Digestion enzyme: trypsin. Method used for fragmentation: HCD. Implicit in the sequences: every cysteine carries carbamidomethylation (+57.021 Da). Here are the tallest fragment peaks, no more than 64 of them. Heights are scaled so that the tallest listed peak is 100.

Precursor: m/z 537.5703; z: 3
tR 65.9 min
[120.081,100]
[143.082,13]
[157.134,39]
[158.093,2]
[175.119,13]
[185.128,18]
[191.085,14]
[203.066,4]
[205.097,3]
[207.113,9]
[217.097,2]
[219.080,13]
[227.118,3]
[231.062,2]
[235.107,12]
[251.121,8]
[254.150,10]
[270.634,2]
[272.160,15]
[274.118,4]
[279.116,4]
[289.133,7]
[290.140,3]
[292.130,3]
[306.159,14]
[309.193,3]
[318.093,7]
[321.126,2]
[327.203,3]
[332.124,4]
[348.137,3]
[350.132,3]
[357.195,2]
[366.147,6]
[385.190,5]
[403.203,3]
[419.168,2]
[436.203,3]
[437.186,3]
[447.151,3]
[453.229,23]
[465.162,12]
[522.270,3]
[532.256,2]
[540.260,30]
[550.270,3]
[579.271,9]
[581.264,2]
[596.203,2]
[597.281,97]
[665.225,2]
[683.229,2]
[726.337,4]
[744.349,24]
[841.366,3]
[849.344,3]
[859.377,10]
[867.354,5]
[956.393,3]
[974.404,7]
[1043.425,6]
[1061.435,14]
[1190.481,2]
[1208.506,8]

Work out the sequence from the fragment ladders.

Precursor m/z 537.5703, charge 3+, neutral mass 1609.689 Da.

From a start of water plus a proton (19.018), the y ions read from the C-terminal end:
y1 175.119: +156.101 = R
y2 306.159: +131.040 = M
y3 453.229: +147.070 = F
y4 540.260: +87.031 = S
y5 597.281: +57.021 = G
y6 744.349: +147.068 = F
y7 859.377: +115.028 = D
y8 974.404: +115.027 = D
y9 1061.435: +87.031 = S
y10 1208.506: +147.071 = F
Taking the last y ion from MH+ leaves 402.19 = a gap that this step does not resolve

With a proton (1.007) as the starting point, the b ladder from the N-terminus reads:
b2 185.128: +184.121 = possibly A + L/I
b3 272.160: +87.032 = S
b4 403.203: +131.043 = M
b5 550.270: +147.067 = F
b 867.354: +317.084 = a gap that this step does not resolve

Together the steps give [184.121 Da]SMFSDDFGSFMR, with each open stretch written as its mass.

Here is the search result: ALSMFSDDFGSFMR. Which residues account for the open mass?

184.121 = AL (calculated 184.121)
The whole peptide comes to 1609.691 Da, against 1609.689 measured.

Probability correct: 0.99
Assignments:
175.119: y1
306.159: y2
453.229: y3
227.118: y3(2+)
540.260: y4
270.634: y4(2+)
597.281: y5
744.349: y6
859.377: y7
974.404: y8
1061.435: y9
1208.506: y10
185.128: b2
272.160: b3
403.203: b4
550.270: b5
867.354: b8
158.093: y1-NH3
289.133: y2-NH3
436.203: y3-NH3
579.271: y5-H2O
290.140: y5-H2O(2+)
726.337: y6-H2O
841.366: y7-H2O
956.393: y8-H2O
1043.425: y9-H2O
254.150: b3-H2O
385.190: b4-H2O
532.256: b5-H2O
849.344: b8-H2O
157.134: a2
191.085: int SM-CO
203.066: int SD
205.097: int FG
207.113: int FS-CO
217.097: int FS-H2O
219.080: int SM
231.062: int DD
235.107: int FS
251.121: int MF-CO
274.118: int FGS-H2O
279.116: int MF
292.130: int FGS
318.093: int SDD
348.137: int SMF-H2O
366.147: int SMF
465.162: int FSDD
120.081: imm. F